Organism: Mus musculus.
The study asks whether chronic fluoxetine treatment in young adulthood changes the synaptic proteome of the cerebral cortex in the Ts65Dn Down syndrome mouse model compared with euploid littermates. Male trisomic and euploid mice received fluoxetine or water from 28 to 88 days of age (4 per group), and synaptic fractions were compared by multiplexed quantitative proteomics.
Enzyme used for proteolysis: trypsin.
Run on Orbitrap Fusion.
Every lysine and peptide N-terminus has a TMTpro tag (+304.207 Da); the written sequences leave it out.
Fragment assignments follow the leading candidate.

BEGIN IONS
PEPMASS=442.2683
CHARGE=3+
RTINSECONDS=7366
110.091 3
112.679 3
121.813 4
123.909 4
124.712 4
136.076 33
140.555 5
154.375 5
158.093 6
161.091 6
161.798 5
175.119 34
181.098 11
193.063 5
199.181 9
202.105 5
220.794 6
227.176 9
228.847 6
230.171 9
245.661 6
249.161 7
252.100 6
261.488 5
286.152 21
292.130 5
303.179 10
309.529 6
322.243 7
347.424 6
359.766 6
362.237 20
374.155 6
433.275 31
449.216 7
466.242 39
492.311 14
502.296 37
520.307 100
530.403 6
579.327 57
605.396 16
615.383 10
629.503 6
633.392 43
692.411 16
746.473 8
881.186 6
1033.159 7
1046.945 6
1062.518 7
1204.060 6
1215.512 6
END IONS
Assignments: 175.119 -> y(1) +R, 303.179 -> y(2) +Q, 466.242 -> y(3) +Y, 579.327 -> y(4) +L, 692.411 -> y(5) +L, 362.237 -> b(1) +G, 433.275 -> b(2) +A, 520.307 -> b(3) +S, 633.392 -> b(4) +L, 746.473 -> b(5) +L, 158.093 -> y(1)-NH3, 286.152 -> y(2)-NH3, 449.216 -> y(3)-NH3, 502.296 -> b(3)-H2O, 615.383 -> b(4)-H2O, 492.311 -> a(3), 605.396 -> a(4), 199.181 -> internal-LL-CO, 227.176 -> internal-LL, 292.130 -> internal-YQ, 136.076 -> imm Y
Putative peptide: GASLLLYQR
Certainty: confident, 99%
Elemental formula: C54[13C]7H102N14[15N]2O16
Monoisotopic mass: 1323.7835 Da
Precursor mass error: -0.3 ppm
Backbone bonds with an ion: 8 of 8
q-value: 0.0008
Source protein: SLIT-ROBO Rho GTPase-activating protein 2 (Srgap2, Q91Z67)
Protein positions: 752-760
Protein's organism: Mus musculus
Measured neutral mass: 1323.783 Da